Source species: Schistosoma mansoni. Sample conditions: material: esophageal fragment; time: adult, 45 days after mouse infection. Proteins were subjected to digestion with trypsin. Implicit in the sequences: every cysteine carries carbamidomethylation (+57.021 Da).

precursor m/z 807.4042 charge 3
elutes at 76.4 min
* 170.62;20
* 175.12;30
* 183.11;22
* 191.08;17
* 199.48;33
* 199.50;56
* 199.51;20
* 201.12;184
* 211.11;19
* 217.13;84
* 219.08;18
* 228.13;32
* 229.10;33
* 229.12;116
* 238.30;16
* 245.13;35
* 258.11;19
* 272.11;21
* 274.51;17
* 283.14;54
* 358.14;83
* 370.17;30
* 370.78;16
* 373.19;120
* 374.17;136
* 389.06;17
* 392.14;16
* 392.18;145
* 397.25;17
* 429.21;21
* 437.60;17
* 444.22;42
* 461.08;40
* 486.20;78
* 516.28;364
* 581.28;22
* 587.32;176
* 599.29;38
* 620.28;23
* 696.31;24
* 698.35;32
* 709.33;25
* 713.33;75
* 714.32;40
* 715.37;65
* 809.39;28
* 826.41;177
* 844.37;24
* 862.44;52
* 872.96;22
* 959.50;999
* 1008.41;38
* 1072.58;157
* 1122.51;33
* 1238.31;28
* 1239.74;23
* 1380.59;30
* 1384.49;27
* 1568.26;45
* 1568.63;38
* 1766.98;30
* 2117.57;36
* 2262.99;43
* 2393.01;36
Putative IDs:
1) EVYMPMEQLNILPFQAPNASK (99%)
Formula: C109H170N26O32S2 | Monoisotopic mass: 2419.1916 Da | Precursor error: -0.3 ppm | Intensity explained: 74% | Source protein: Eukaryotic translation initiation factor 2c,putative (A0A5K4EIZ2) | Species: Schistosoma mansoni | Observed mass: 2419.191 Da
Fragment ions:
* 170.62;20 [?]
* 175.12;30 [?]
* 183.11;22 [?]
* 191.08;17 [?]
* 199.48;33 [?]
* 199.50;56 [?]
* 199.51;20 [?]
* 201.12;184 [a2]
* 211.11;19 [b2-H2O]
* 217.13;84 [internal PF-CO]
* 219.08;18 [?]
* 228.13;32 [internal LN]
* 229.10;33 [internal MP]
* 229.12;116 [b2]
* 238.30;16 [?]
* 245.13;35 [internal PF]
* 258.11;19 [internal EQ]
* 272.11;21 [?]
* 274.51;17 [?]
* 283.14;54 [internal APN]
* 358.14;83 [internal PME]
* 370.17;30 [internal PNAS]
* 370.78;16 [?]
* 373.19;120 [internal PFQ]
* 374.17;136 [b3-H2O]
* 389.06;17 [?]
* 392.14;16 [?]
* 392.18;145 [b3]
* 397.25;17 [?]
* 429.21;21 [?]
* 437.60;17 [?]
* 444.22;42 [internal PFQA]
* 461.08;40 [?]
* 486.20;78 [internal PMEQ]
* 516.28;364 [y5]
* 581.28;22 [?]
* 587.32;176 [y6]
* 599.29;38 [internal PMEQL]
* 620.28;23 [b5]
* 696.31;24 [?]
* 698.35;32 [y7-NH3]
* 709.33;25 [?]
* 713.33;75 [internal PMEQLN]
* 714.32;40 [?]
* 715.37;65 [y7]
* 809.39;28 [?]
* 826.41;177 [?]
* 844.37;24 [?]
* 862.44;52 [y8]
* 872.96;22 [?]
* 959.50;999 [y9]
* 1008.41;38 [b8]
* 1072.58;157 [y10]
* 1122.51;33 [?]
* 1238.31;28 [?]
* 1239.74;23 [?]
* 1380.59;30 [?]
* 1384.49;27 [?]
* 1568.26;45 [?]
* 1568.63;38 [?]
* 1766.98;30 [?]
* 2117.57;36 [?]
* 2262.99;43 [?]
* 2393.01;36 [?]